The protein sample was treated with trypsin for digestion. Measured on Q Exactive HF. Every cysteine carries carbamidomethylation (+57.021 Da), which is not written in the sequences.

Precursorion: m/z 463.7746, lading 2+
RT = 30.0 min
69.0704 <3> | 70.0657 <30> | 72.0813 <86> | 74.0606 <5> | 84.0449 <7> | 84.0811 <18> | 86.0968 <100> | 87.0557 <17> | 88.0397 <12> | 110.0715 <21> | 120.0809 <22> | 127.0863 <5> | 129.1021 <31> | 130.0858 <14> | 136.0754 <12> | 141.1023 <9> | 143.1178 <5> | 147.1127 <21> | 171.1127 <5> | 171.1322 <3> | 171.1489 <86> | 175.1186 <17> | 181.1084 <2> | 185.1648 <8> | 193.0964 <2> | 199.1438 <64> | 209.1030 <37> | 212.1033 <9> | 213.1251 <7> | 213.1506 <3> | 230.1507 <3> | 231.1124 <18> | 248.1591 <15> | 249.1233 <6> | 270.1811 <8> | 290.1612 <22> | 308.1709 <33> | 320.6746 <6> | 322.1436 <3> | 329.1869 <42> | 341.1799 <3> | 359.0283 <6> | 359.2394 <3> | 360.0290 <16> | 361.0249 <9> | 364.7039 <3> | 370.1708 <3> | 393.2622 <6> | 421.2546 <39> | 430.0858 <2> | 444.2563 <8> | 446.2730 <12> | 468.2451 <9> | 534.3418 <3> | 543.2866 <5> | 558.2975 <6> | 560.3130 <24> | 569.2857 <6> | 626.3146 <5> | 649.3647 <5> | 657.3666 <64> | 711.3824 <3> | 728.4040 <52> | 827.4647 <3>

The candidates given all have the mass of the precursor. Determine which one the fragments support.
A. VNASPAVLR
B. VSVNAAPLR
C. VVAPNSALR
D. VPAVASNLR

C
The number of matched b and y ions is 2 for A, 2 for B, 11 for C and 3 for D.

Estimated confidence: 0.99
Ions assigned: 70.0657 immonium P | 72.0813 immonium V | 86.0968 immonium L/I | 87.0557 immonium N | 143.1178 internal-VA-CO | 171.1127 internal-VA | 171.1489 a2 | 175.1186 y1 | 199.1438 b2 | 212.1033 internal-PN | 270.1811 b3 | 320.6746 y6-NH3++ | 329.1869 y6++ | 359.2394 y3 | 364.7039 y7++ | 370.1708 internal-APNS | 446.2730 y4 | 543.2866 y5-NH3 | 560.3130 y5 | 657.3666 y6 | 711.3824 y7-NH3 | 728.4040 y7 | 827.4647 y8